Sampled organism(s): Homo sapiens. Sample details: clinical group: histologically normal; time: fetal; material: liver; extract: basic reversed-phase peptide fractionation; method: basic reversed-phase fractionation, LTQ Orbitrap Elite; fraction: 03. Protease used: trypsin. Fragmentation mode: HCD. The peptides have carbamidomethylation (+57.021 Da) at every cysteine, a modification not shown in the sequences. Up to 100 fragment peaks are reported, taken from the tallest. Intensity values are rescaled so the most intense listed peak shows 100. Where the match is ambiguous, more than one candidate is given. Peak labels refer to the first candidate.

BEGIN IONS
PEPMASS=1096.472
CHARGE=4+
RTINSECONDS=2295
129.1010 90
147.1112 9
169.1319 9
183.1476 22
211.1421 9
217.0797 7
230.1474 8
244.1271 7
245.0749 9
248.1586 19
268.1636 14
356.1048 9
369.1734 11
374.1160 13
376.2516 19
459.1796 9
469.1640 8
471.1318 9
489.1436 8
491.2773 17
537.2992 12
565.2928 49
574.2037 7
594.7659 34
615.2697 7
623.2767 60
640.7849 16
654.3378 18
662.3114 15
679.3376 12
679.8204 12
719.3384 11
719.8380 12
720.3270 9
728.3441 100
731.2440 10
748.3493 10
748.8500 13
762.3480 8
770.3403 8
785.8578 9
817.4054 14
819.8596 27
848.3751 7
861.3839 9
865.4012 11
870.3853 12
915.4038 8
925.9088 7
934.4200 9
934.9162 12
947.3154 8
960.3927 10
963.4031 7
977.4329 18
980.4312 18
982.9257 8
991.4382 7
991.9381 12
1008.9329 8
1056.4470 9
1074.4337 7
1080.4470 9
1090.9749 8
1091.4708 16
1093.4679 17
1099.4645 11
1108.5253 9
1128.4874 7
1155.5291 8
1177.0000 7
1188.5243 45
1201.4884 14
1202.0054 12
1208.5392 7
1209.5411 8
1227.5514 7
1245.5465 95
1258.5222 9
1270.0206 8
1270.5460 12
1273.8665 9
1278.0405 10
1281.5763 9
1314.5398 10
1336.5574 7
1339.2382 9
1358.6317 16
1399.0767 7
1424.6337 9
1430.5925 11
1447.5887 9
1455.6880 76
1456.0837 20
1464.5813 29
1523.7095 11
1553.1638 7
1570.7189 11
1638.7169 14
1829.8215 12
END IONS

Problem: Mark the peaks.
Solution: y(12)^2+ = 728.3441, y(10) = 1245.5465, y(1)-18 = 129.1010, y(12) = 1455.6880, y(10)^2+ = 623.2767, b(5) = 565.2928, y(9) = 1188.5243, y(9)^2+ = 594.7659, b(28)^2+ = 1464.5813, b(16)^2+ = 819.8596, internal PL-28 = 183.1476, b(28)-17^2+ = 1456.0837, y(2) = 248.1586, y(3) = 376.2516, y(7) = 977.4329, b(9) = 980.4312, y(5) = 654.3378, y(19)^2+ = 1093.4679, y(4) = 491.2773, y(8) = 1091.4708, y(11) = 1358.6317, b(12)^2+ = 640.7849, b(6)-17 = 662.3114, y(21)^2+ = 1201.4884, b(16) = 1638.7169, internal PLG = 268.1636, y(6) = 817.4054, internal DEE = 374.1160, b(6) = 679.3376, b(17)^2+ = 870.3853, b(18)^2+ 13C = 934.9162, y(12)-17^2+ = 719.8380, a(5) = 537.2992, b(19)^2+ 13C = 991.9381, y(11)^2+ = 679.8204, b(8) = 865.4012, y(25)^2+ = 1430.5925, y(13) = 1570.7189, b(3) = 369.1734, b(15) = 1523.7095, b(21)^2+ = 1099.4645, b(7)-17 = 719.3384, b(25)^2+ = 1278.0405, y(7)-17 = 960.3927, b(10) = 1108.5253, y(13)^2+ = 785.8578, y(1) = 147.1112, b(14) = 1424.6337, y(18)-17^2+ = 1056.4470, internal DTQN = 459.1796, y(22)^2+ = 1258.5222, b(17)-18^2+ = 861.3839, internal ED = 245.0749, internal PL = 211.1421, internal DEE-18 = 356.1048, b(18)^2+ = 934.4200, internal DEED = 489.1436, b(21)-17^2+ = 1090.9749, y(2)-18 = 230.1474, b(15)^2+ = 762.3480, b(19)-17^2+ = 982.9257, internal DK = 244.1271, b(19)^2+ = 991.4382, y(10)-18 = 1227.5514, b(8)-17 = 848.3751, b(9)-17 = 963.4031, b(37)^3+ = 1336.5574, y(8)-17 = 1074.4337, b(18)-17^2+ = 925.9088, internal DT = 217.0797

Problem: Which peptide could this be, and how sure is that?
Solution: (pyro)-QEKPVNGEDKGDSGVDTQNSEGNADEEDPLGPNCYYDKTK
Reliability: very high, 99%

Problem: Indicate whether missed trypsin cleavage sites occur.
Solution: 2, C-terminal to K10 and K38.

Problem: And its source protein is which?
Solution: Protein LSM14 homolog A (LSM14A, Q8ND56), residues 328 to 367.

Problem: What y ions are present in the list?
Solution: y1, y2, y3, y4, y5, y6, y7, y8, y9, y10, y11, y12, y13, y19, y21, y22 and y25.